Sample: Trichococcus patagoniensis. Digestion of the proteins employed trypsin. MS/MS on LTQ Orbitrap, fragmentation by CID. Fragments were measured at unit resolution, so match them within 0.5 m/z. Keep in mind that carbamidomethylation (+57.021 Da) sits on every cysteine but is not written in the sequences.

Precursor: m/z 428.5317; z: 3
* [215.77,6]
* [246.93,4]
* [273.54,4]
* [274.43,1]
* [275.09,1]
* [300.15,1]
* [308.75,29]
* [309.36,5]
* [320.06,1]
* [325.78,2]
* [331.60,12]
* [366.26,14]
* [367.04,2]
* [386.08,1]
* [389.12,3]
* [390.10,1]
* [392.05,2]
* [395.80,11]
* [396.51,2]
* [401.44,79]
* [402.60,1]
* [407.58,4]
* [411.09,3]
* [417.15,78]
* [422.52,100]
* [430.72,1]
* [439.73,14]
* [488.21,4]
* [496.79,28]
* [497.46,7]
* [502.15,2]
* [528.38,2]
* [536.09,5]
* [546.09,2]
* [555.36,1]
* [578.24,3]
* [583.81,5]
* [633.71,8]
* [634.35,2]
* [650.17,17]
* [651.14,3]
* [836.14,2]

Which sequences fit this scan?
QYNM(+15.99)DADRVR
Estimated confidence: almost certain

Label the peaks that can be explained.
215.77  y3++
308.75  y5++
331.60  y8+++
366.26  y6++
389.12  b3-NH3+
390.10  b3-NH3+ isotope
422.52  p-H2O+++
439.73  y7++
496.79  y8++ or b8-H2O++
536.09  b4-NH3+
578.24  y9++
650.17  b5-H2O+
651.14  b5-H2O+ isotope